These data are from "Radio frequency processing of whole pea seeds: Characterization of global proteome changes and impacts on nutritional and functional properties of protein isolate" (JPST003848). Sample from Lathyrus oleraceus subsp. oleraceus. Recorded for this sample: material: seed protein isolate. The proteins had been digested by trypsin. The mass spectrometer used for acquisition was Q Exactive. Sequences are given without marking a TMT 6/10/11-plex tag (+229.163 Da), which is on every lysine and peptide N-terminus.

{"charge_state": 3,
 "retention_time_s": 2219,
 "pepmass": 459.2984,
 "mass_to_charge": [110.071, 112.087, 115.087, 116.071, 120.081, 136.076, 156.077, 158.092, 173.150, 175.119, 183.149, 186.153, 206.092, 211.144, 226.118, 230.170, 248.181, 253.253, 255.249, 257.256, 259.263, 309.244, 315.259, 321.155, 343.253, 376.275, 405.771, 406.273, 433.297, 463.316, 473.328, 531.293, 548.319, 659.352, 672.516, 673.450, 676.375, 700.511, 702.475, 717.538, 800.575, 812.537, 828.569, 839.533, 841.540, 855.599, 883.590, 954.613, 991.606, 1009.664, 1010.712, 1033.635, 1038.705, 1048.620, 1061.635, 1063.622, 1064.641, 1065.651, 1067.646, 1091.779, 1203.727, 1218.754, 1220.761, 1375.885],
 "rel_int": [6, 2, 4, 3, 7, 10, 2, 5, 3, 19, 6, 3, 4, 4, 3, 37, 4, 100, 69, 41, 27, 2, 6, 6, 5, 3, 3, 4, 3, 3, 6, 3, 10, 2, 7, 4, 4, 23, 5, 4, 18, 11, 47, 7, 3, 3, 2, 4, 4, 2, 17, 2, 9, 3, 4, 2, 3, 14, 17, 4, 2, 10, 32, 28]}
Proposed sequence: LKQPLYR (confidence 99%)
Theoretical neutral mass: 1374.8753 Da
Matched intensity: 38%
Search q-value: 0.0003
Ion assignments: 112.087 Imm-R-NH3, 136.076 Imm-Y, 158.092 y1-NH3, 175.119 y1, 230.170 tag ion, 315.259 a1, 321.155 y2-NH3, 343.253 b1, 406.273 b3-NH3^2, 463.316 b4^2, 531.293 y4-NH3, 548.319 y4, 659.352 y5-NH3, 672.516 a2, 676.375 y5, 700.511 b2, 800.575 a3, 828.569 b3, 1010.712 a5, 1033.635 y6, 1038.705 b5, 1375.885 prec